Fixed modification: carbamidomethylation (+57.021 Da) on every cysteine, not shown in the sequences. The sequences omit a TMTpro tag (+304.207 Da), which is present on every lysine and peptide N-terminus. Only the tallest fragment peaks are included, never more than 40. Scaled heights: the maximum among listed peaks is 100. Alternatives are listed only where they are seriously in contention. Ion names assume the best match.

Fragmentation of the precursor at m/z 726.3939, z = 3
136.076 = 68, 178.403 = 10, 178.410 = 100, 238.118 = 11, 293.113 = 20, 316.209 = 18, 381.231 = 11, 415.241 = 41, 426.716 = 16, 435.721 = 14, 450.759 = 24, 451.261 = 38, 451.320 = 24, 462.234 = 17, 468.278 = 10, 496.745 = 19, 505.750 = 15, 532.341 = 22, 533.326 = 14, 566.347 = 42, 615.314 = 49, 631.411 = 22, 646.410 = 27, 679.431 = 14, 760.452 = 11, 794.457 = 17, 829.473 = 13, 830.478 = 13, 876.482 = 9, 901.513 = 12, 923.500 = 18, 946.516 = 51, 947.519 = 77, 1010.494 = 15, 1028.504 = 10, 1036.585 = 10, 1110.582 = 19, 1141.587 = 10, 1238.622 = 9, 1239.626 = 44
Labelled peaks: 451.320 = y1 +K, 566.347 = y2 +D, 679.431 = y3 +I, 794.457 = y4 +D, 923.500 = y5 +E, 1036.585 = y6 +I, 468.278 = b1 +Y, 615.314 = b2 +M(ox), 1028.504 = b7, 1141.587 = b8 +L, 1010.494 = b7-18, 136.076 = immonium Y
Peptide: YM(ox)PGTASLIEDIDK
Confidence in the match: very high
Runners-up: none in contention
Modified residues: oxidation on M2
Elemental formula: C84[13C]14H159N17[15N]4O31S
Monoisotopic mass: 2176.1583 Da
Mass error: +0.7 ppm
Intensity explained: 29%
Protein: U6 snRNA-associated Sm-like protein LSm1 (LSM1, O15116)
Location: 3-16
Taxon: Homo sapiens
Neutral mass: 2176.160 Da
Residues the ladder does not order: P3-S7

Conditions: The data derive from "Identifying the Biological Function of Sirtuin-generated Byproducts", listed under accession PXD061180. In terms of species, the sample is from Homo sapiens. Recorded for this sample: strain: HCT116; material: cell lysate; extract: soluble fraction after 48-58 °C heat gradient; multiplexed treatments: water control, O-acetyl-ADP-ribose, ADP-ribose, nicotinamide, NAD, AMP (1 mM each). Proteolytic enzyme: trypsin. Note that the data were acquired on Orbitrap Fusion Lumos with HCD fragmentation.